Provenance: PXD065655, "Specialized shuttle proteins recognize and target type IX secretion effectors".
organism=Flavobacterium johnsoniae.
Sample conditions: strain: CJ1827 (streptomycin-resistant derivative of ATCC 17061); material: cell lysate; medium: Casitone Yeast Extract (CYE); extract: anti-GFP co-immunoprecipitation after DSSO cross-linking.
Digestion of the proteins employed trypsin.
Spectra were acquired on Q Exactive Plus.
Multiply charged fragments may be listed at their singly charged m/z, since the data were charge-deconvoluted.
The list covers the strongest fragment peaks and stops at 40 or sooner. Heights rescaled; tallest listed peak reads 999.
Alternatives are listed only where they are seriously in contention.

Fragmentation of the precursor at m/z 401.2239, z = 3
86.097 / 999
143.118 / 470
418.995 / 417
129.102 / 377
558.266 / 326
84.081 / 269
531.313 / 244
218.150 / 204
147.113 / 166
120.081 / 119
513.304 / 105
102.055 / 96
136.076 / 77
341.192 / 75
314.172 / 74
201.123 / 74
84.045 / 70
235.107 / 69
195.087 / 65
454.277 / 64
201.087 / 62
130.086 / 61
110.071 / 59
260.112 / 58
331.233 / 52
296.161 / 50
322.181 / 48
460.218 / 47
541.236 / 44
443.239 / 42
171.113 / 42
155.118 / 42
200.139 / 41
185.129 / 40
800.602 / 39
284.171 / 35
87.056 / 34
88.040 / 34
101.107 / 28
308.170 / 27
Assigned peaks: 84.05 imm. E-H2O, 84.08 imm. K-NH3, 86.10 imm. L/I, 88.04 imm. D, 101.11 a1, 102.06 imm. E, 129.10 y1-H2O, 130.09 y1-NH3, 147.11 y1, 185.13 internal-AL, 200.14 y2-H2O, 201.09 internal-EA, 201.12 y2-NH3, 218.15 y2, 296.16 internal-IEA-H2O, 314.17 internal-IEA, 331.23 y3, 443.24 b3, 513.30 y5-H2O, 531.31 y5, 541.24 b4-NH3, 558.27 b4
Candidates, best first:
1. KWQDIEALAK, 99%
Theoretical neutral mass: 1200.6503 Da | Matched intensity: 66% | Cleavages seen: 6 of 9 | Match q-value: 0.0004 | From protein: Xaa-Pro aminopeptidase (SAMN05444388_103261, A0A1M5KY96) | Position in protein: 445-454 | Precursor neutral mass: 1200.650 Da | Stretches of unproven order: K1-Q3, E6-A7